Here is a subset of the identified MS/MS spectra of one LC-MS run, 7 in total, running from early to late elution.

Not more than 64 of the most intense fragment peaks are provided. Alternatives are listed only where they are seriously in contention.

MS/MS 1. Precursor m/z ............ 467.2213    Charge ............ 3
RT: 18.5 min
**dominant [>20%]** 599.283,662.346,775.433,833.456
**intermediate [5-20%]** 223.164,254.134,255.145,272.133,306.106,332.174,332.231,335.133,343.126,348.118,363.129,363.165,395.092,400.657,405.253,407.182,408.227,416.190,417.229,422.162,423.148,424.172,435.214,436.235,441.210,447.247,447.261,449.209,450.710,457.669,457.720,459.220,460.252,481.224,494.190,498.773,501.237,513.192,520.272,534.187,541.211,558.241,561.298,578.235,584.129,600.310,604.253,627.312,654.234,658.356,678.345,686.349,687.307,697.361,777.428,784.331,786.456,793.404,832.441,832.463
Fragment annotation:
y3+ +KGK: 332.231
y4+ +D: 447.261
y5+ +N: 561.298
y6+ +T: 662.346
y7+ +I: 775.433
y8+ +G: 832.463
y11++ +DSY: 599.283
internal TNDK: 459.220
Interpretation: AMDSYGITNDKGK
Confidence in the match: high, 99%
Other contenders: nothing close
Chemical formula: C58H94N16O22S; Calculated mass: 1398.6449 Da

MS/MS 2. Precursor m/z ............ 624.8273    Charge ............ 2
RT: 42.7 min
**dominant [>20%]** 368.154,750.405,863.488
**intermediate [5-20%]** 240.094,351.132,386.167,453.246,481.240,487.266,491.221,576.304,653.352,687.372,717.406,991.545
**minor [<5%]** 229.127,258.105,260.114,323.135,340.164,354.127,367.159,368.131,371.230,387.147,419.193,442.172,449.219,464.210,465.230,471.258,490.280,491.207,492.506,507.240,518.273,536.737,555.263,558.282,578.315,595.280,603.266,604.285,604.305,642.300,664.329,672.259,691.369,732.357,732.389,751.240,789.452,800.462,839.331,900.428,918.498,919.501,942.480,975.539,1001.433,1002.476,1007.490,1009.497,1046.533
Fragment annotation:
y5+: 653.352
y6+ +P: 750.405
y7+ +I: 863.488
y8+ +Q: 991.545
b2+ +EQ: 258.105
b3+ +Q: 386.167
y3-H2O+: 371.230
y6-H2O+: 732.389
y8-H2O++: 487.266
b2-H2O+: 240.094
b3-H2O+: 368.154
b4-H2O+: 481.240
Interpretation: EQQIPYTEIK
Confidence in the match: high, 99%
Other contenders: nothing close
Chemical formula: C56H89N13O19; Calculated mass: 1247.6398 Da

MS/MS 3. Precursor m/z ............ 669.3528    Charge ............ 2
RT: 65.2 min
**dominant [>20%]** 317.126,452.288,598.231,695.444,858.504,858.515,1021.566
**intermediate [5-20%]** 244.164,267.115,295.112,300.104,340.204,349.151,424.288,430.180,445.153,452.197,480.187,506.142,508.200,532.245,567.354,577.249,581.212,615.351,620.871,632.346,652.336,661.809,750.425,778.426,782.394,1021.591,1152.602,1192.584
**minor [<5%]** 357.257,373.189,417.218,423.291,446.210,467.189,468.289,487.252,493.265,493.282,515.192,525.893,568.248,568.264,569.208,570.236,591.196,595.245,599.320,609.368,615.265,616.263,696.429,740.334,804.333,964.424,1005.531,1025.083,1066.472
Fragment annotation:
y2+ +PK: 244.164
y6+: 695.444
y7+ +Y: 858.504
y8+ +Y: 1021.566
y9+ +M: 1152.602
b3+ +GQM: 317.126
b4+ +Y: 480.187
b3-NH3+: 300.104
b8-NH3+: 964.424
a4+: 452.197
internal MY-CO: 267.115
internal MY: 295.112
internal PIQI: 452.288
Interpretation: GQMYYPIQIPK
Confidence in the match: high, 99%
Other contenders: nothing close
Chemical formula: C63H96N14O16S; Calculated mass: 1336.6849 Da

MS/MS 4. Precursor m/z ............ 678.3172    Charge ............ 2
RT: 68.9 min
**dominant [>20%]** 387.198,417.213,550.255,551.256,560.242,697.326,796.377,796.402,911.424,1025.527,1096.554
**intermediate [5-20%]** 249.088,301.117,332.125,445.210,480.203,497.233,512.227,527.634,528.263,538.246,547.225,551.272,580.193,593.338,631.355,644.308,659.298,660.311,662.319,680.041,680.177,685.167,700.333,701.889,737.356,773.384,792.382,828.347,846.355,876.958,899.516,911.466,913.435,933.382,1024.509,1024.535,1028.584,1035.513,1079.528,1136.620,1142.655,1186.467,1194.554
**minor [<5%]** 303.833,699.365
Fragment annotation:
y3+ +PDR: 387.198
y4+ +Y: 550.255
y5+ +F: 697.326
y6+ +V: 796.402
y7+ +D: 911.424
y8+ +I: 1024.509
b3+ +MEA: 332.125
b4+ +I: 445.210
b5+ +D: 560.242
b6+ +V: 659.298
a4+: 417.213
Interpretation: MEAIDVFYPDR
Confidence in the match: high, 99%
Other contenders: nothing close
Chemical formula: C61H90N14O19S; Calculated mass: 1354.6227 Da

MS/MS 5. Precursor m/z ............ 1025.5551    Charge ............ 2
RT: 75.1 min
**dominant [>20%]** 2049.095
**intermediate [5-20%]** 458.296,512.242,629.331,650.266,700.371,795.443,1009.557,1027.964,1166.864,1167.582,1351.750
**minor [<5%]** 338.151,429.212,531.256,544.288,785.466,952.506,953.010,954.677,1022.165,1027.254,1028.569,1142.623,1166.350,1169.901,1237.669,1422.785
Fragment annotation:
y4+: 458.296
y9+: 1009.557
y11+ +PM: 1237.669
b4+: 429.212
b6+ +TV: 629.331
b7+ +A: 700.371
b18++: 952.506
b8-H2O+: 795.443
b18++ M+1: 953.010
Interpretation: VPMTTVALPMVHDSIPLTK
Confidence in the match: fairly high, 90%
Other contenders: nothing close
Chemical formula: C92H156N22O26S2; Calculated mass: 2049.1003 Da

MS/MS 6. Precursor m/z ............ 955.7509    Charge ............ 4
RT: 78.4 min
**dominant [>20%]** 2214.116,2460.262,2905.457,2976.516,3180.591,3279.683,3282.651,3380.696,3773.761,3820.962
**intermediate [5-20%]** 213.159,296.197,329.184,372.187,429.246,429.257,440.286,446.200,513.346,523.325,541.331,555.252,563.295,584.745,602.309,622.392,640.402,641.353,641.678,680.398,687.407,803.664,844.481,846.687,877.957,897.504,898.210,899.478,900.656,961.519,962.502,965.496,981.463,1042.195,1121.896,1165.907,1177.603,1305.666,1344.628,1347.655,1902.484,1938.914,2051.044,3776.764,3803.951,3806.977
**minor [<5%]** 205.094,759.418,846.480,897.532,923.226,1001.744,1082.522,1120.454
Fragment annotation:
y9+: 961.519
y14++: 759.418
y17+++ +QLY: 641.353
y18+ +E: 2051.044
y19+ +Y: 2214.116
y21+ +FV: 2460.262
y25+: 2905.457
y26+ +A: 2976.516
y28+ +GF: 3180.591
y29+ +V: 3279.683
y30+ +T: 3380.696
b2+ +VL: 213.159
b4+ +IN: 440.286
b5+ +T: 541.331
b6+ +V: 640.402
b8+ +GF: 844.481
b32+++: 1177.603
y3-NH3+: 372.187
b5-H2O+: 523.325
b6-H2O+: 622.392
b7-NH3+: 680.398
b9-H2O+: 897.532
internal INT: 329.184
Interpretation: VLINTVGFAPNSFFVYEQLYDANKKPIAGAYVDR
Confidence in the match: fairly high, 90%
Other contenders: nothing close
Chemical formula: C179H267N43O50; Calculated mass: 3818.9672 Da

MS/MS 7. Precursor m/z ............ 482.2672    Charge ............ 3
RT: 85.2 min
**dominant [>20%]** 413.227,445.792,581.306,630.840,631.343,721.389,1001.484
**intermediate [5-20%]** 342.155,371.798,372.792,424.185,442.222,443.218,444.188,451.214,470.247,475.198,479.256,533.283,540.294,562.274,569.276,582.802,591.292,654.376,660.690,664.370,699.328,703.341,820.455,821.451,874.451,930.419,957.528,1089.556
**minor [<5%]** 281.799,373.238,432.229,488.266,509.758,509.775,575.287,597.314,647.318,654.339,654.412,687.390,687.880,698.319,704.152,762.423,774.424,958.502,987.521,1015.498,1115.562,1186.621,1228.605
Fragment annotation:
y6+: 664.370
y7+ +G: 721.389
y8+ +V: 820.455
y9+ +H: 957.528
y9++: 479.256
y11++ +GF: 581.306
y12++ +V: 630.840
y13++ +L: 687.390
y9-H2O++: 470.247
internal GFH: 342.155
y12++ M+1: 631.343
Interpretation: ALVGFHVGGFAEIK
Confidence in the match: high, 99%
Other contenders: nothing close
Chemical formula: C69H105N17O17; Calculated mass: 1443.7874 Da

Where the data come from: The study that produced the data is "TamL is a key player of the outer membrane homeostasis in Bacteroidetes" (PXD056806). The biological source of the sample is Flavobacterium johnsoniae. The sample: medium: CYE medium. Enzyme used for proteolysis: trypsin. Measurements were performed with timsTOF Pro as the instrument.